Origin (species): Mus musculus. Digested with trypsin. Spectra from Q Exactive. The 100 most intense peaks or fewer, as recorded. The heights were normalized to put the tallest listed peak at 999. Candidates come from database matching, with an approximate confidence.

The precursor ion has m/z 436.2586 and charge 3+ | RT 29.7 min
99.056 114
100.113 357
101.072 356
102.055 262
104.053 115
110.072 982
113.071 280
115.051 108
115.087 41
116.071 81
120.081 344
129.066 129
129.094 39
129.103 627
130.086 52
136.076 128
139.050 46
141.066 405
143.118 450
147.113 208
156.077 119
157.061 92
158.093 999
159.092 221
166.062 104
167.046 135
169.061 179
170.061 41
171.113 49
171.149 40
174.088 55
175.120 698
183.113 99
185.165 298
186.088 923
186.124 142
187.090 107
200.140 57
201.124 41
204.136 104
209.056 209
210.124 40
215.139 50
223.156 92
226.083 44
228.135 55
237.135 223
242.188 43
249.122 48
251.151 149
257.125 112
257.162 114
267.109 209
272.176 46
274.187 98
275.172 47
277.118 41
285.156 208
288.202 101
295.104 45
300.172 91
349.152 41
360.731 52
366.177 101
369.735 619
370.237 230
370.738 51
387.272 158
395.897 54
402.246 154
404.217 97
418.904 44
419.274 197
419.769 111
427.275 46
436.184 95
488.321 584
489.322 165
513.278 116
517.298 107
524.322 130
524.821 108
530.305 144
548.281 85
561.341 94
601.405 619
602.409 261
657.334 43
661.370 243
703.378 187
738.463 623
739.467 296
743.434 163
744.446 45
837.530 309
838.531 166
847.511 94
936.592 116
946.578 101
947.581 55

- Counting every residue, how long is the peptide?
  12 residues in total.

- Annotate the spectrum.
  101.072 Imm-Q | 110.072 Imm-H | 129.066 int(AG) | 158.093 a2 | 169.061 b2-NH3 | 175.120 y1 | 186.088 b2 | 187.090 b2 13C | 200.140 int(QV-CO) | 215.139 int(LT) | 223.156 int(HL-CO) | 226.083 b3-NH3 | 228.135 int(QV) | 237.135 int(VH) | 251.151 int(HL) | 257.125 int(AGQ) | 257.162 y2-NH3 | 274.187 y2 | 285.156 int(GQV) | 360.731 y6-H2O++ | 369.735 y6++ | 370.237 y6++ 13C | 370.738 y6++ 13C2 | 387.272 y3 | 419.274 y7++ | 488.321 y4 | 489.322 y4 13C | 517.298 b10++ | 524.322 y9-NH3++ | 524.821 y9-NH3++ 13C | 561.341 y10++ | 601.405 y5 | 602.409 y5 13C | 738.463 y6 | 739.467 y6 13C | 837.530 y7 | 838.531 y7 13C | 936.592 y8

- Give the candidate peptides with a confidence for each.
  NAGQVVHLTLVR (99%)

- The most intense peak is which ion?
  What appears at m/z 158.093 is a2, namely the first 2 residues (NA), charge 1+, minus CO.

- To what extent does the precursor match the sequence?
  Taking 436.2578 as the calculated m/z, the error equals +1.7 ppm.

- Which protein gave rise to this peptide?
  InaD-like protein (Patj, Q63ZW7), residues 440 to 451.